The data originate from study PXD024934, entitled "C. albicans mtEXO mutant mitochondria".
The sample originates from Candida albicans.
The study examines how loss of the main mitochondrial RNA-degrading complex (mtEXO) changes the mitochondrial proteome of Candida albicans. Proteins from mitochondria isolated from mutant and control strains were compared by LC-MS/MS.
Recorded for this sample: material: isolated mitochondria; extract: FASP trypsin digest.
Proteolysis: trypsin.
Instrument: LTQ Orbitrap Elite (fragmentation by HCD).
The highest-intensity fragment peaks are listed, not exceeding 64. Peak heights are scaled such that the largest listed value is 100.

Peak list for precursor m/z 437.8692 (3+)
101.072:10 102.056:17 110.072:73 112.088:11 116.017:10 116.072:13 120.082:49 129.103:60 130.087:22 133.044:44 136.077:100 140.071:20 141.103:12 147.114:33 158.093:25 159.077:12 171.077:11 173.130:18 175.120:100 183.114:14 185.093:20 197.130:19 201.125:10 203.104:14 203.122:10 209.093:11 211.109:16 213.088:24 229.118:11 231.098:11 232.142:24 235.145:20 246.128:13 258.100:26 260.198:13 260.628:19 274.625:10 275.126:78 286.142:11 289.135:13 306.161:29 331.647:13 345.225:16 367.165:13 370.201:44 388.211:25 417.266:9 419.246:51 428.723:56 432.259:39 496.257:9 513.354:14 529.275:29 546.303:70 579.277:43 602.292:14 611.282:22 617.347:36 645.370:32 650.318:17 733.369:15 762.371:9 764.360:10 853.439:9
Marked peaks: 175.120 = y1+, 306.161 = y2+, 419.246 = y3+, 579.277 = y4+, 650.318 = y5+, 764.360 = y6+, 275.126 = b2+, 388.211 = b3+, 274.625 = b4++, 331.647 = b5++, 367.165 = b6++, 158.093 = y1-NH3+, 289.135 = y2-NH3+, 370.201 = b3-H2O+, 110.072 = Imm-H, 112.088 = Imm-R-NH3, 133.044 = Imm-C(cam)
Assignment: HHIC(cam)NAC(cam)LMR (confidence 0.99)
Elemental formula: C52H86N20O14S3
Matched intensity: 36%
Bond coverage: 8 of 9
Source protein: Deoxyhypusine synthase (CAALFM_C302180CA, A0A1D8PJD2)
Order not shown by the fragments: none
Probably co-isolated: ETVNSLGR/2 at m/z 438.23, with 231.098 = b2+, 232.142 = y2+, 345.225 = y3+, 432.259 = y4+, 546.303 = y5+, 645.370 = y6+